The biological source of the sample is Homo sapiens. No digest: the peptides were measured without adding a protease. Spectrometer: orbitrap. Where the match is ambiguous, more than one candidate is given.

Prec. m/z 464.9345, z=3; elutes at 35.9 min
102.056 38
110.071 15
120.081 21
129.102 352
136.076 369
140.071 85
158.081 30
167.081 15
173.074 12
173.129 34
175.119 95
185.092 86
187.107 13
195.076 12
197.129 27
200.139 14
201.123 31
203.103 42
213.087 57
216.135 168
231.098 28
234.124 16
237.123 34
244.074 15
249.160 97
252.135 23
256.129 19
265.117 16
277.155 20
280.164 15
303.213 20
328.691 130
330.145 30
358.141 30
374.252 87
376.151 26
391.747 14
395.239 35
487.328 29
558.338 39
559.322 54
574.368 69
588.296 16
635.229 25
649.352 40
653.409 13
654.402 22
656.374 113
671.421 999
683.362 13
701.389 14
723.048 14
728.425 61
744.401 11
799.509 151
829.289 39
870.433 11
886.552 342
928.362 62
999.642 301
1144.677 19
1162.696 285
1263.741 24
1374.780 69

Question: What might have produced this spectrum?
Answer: ETYLSKPSIAKR
Reliability: 0.99
Other possibilities: n/a

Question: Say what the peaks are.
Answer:
* 102.056 = a1
* 136.076 = immonium Y
* 167.081 = PS-H2O internal
* 173.129 = LS-CO internal
* 175.119 = y1
* 185.092 = PS internal
* 200.139 = AK internal
* 201.123 = LS internal
* 203.103 = a2
* 213.087 = b2-H2O
* 216.135 = SK internal
* 231.098 = b2
* 237.123 = TY-CO internal
* 249.160 = YL-CO internal
* 265.117 = TY internal
* 277.155 = YL internal
* 303.213 = y2
* 374.252 = y3
* 376.151 = b3-H2O
* 391.747 = y7-NH3++
* 574.368 = y5
* 653.409 = y6-H2O
* 654.402 = y6-NH3
* 671.421 = y6
* 799.509 = y7
* 886.552 = y8
* 999.642 = y9
* 1144.677 = y10-H2O
* 1162.696 = y10
* 1263.741 = y11

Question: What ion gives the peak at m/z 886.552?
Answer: The ion y8 accounts for m/z 886.552: the last 8 residues (SKPSIAKR), charge 1+.